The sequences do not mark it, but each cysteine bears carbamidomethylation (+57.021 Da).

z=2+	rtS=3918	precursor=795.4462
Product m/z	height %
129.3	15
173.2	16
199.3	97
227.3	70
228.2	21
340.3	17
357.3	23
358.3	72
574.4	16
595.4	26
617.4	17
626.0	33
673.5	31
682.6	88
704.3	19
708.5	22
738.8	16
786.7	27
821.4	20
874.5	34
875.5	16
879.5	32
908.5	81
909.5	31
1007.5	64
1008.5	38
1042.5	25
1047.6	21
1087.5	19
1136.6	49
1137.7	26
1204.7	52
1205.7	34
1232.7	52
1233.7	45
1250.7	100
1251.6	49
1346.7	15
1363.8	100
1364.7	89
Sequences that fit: not identified
Precursor neutral mass: 1588.878 Da

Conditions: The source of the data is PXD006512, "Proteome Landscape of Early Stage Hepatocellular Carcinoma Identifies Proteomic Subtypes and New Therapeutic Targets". This sample is of Homo sapiens origin. Digestion was done with trypsin. The peptide ions were fragmented by HCD; the mass spectrometer was Orbitrap Fusion. Fragments were measured at unit resolution, so match them within 0.5 m/z.